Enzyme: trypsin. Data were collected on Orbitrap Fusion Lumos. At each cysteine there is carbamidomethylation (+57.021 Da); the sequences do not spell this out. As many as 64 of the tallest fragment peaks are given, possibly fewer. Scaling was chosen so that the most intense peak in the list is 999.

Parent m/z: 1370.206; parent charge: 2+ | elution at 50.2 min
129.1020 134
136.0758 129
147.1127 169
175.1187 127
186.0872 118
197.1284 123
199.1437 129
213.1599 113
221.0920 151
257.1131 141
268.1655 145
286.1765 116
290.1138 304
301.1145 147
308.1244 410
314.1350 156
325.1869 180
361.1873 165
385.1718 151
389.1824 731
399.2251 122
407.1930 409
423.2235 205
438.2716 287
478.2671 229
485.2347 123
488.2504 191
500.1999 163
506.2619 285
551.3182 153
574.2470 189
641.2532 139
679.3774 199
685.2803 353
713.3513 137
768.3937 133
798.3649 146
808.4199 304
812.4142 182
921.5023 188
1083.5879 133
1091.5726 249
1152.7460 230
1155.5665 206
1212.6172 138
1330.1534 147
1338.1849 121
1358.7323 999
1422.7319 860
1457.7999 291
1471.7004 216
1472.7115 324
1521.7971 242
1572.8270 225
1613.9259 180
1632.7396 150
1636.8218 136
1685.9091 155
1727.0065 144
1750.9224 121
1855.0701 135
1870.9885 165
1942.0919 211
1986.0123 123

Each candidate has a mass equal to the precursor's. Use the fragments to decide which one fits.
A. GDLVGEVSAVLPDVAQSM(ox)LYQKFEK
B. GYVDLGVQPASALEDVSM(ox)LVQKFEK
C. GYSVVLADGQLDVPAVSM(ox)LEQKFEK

Chosen: C (GYSVVLADGQLDVPAVSM(ox)LEQKFEK). Matched fragment ions of the b and y series: 5 for A, 5 for B and 14 for C.

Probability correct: 0.90
Fragment annotation: y1+ (147.1127) | y3+ (423.2235) | y4+ (551.3182) | y5+ (679.3774) | y6+ (808.4199) | y7+ (921.5023) | y9+ (1155.5665) | y12+ (1422.7319) | y13+ (1521.7971) | y14+ (1636.8218) | b2+ (221.0920) | b3+ (308.1244) | b4+ (407.1930) | b5+ (506.2619) | y1-H2O+ (129.1020) | y9-CH4SO+ (1091.5726) | y12-CH4SO+ (1358.7323) | y13-CH4SO+ (1457.7999) | y14-CH4SO+ (1572.8270) | y15-CH4SO+ (1685.9091) | y17-CH4SO+ (1870.9885) | y18-CH4SO+ (1986.0123) | b3-H2O+ (290.1138) | b4-H2O+ (389.1824) | b5-H2O+ (488.2504) | a5+ (478.2671) | int(VPA) (268.1655) | int(SVV) (286.1765) | int(DGQ) (301.1145) | int(VLAD) (399.2251) | imm. Y (136.0758)